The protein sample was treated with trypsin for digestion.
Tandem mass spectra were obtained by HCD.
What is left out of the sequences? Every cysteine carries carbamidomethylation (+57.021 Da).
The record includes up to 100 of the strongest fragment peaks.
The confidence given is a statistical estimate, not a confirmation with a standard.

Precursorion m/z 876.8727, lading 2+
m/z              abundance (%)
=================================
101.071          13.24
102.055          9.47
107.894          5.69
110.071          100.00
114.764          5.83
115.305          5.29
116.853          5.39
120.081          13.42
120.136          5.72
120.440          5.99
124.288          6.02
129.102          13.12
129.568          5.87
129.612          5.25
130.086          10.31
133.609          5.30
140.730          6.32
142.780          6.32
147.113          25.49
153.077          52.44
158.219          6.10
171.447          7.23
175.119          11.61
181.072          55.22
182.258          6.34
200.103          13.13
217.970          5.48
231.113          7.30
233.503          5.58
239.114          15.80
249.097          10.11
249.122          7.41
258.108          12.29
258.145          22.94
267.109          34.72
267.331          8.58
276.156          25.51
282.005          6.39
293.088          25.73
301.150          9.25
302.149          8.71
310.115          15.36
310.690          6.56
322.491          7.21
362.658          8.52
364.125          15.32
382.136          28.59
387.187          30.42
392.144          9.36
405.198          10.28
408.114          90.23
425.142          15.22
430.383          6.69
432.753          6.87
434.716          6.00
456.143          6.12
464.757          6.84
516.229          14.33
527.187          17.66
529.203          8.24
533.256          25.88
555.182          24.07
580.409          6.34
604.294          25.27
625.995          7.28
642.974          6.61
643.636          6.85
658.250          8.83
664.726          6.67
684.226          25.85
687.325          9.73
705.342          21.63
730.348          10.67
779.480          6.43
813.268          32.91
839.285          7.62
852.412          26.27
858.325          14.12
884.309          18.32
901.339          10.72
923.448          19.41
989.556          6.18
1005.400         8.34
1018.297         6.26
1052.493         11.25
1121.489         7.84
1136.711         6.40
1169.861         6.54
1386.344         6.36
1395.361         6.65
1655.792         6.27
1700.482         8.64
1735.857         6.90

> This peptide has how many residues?
14 residues long.

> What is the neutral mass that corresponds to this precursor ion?
Taking the proton mass 1.00728 off the m/z and then multiplying by 2 gives 1751.731 Da.

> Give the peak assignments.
{"147.113": "y1+", "276.156": "y2+", "405.198": "y3+", "533.256": "y4+", "604.294": "y5+", "705.342": "y6+", "852.412": "y7+", "923.448": "y8+", "1052.493": "y9+", "181.072": "b1+", "310.115": "b2+", "425.142": "b3+", "901.339": "b7+", "129.102": "y1-H2O+", "130.086": "y1-NH3+", "258.145": "y2-H2O+", "387.187": "y3-H2O+", "516.229": "y4-NH3+", "687.325": "y6-H2O+", "153.077": "a1+", "200.103": "internal AQ", "231.113": "internal FT-H2O", "249.122": "internal FT", "258.108": "internal QE", "301.150": "internal TAQ", "392.144": "internal EDF", "101.071": "immonium Q", "102.055": "immonium E", "110.071": "immonium H", "120.081": "immonium F"}

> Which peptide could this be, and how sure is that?
1. [+43.0058]-HEDFEEAFTAQEEK, confident, 99%

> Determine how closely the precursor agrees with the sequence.
Referenced to the computed m/z of 876.8710, the error is +1.9 ppm.

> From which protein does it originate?
Spectrin alpha chain, erythrocytic 1 (SPTA1, P02549), residues 518 to 531.

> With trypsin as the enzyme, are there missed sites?
Zero missed sites.

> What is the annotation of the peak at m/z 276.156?
m/z 276.156 = y2+; the last 2 residues (EK), charge 1+.